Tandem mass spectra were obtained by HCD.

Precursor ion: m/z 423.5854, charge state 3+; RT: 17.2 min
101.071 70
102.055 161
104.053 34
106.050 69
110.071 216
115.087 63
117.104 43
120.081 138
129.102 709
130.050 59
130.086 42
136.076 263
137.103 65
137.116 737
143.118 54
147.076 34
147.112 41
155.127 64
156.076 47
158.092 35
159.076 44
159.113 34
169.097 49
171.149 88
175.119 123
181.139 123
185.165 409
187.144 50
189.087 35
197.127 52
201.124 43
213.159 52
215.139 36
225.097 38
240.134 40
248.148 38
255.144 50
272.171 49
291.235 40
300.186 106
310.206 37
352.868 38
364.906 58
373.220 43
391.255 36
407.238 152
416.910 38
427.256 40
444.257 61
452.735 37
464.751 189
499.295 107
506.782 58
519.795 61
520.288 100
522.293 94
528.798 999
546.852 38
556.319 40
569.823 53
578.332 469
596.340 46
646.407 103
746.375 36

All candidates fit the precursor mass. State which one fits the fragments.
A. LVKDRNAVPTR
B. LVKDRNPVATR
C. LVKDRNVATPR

It's C: LVKDRNVATPR.

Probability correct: 0.99
Annotated peaks:
m/z 528.798: y9++
m/z 578.332: y10++
m/z 185.165: a2
m/z 464.751: y8++
m/z 407.238: y7++
m/z 175.119: y1
m/z 499.295: b9++
m/z 520.288: y9-NH3++
m/z 444.257: y4
m/z 519.795: y9-H2O++
m/z 569.823: y10-NH3++
m/z 213.159: b2
m/z 255.144: y2-NH3
m/z 272.171: y2
m/z 373.220: y3
m/z 352.868: y9+++
m/z 158.092: y1-NH3